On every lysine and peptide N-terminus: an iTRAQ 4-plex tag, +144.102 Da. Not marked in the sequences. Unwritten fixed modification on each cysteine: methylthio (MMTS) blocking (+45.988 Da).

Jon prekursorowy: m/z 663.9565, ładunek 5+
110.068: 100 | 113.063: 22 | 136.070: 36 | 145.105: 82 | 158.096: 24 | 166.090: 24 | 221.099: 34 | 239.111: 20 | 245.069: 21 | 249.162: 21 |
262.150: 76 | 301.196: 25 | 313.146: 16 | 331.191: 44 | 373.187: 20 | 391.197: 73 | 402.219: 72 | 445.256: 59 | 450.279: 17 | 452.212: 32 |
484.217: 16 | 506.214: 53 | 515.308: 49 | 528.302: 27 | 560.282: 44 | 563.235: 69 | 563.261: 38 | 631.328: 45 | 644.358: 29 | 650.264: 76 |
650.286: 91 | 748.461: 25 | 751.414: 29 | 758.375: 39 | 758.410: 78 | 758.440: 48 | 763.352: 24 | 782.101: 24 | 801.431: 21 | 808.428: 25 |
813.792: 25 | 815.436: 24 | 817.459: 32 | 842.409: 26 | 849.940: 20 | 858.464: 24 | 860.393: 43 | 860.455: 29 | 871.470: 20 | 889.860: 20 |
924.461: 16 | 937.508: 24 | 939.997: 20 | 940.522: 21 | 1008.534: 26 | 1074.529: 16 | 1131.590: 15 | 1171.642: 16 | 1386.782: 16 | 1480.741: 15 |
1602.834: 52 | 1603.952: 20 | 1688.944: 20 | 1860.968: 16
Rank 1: WAIENLADKGDTIYIIHTLPLSGDESR (confidence 0.99)
Modified residues: only the fixed ones | Molecular formula: C143[13C]6H235N37[15N]2O46 | Precursor error: +2.1 ppm | Explained intensity: 42% | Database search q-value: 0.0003 | Measured neutral mass: 3314.746 Da
Peak identities: 758.41 [b5], 262.15 [y2], 650.26 [y6], 391.20 [y3], 402.22 [b2], 563.24 [y5], 506.21 [y4], 1602.83 [b12], 515.31 [b3], 560.28 [internal DKGD], 331.19 [b1], 644.36 [b4], 842.41 [y8-H2O], 763.35 [y7], 858.46 [b13 2+], 937.51 [b23 3+], 373.19 [y3-H2O], 849.94 [b13-NH3 2+], 871.47 [b6], 940.00 [b14 2+], 1386.78 [b10], 1074.53 [y10], 1860.97 [b14-H2O]

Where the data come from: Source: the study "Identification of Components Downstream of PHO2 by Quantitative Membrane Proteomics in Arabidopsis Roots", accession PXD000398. The biological source of the sample is Arabidopsis thaliana. Sample conditions: material: root; fraction: SCX fraction 48. Proteolytic enzyme: trypsin. The instrument in this experiment was TripleTOF 5600.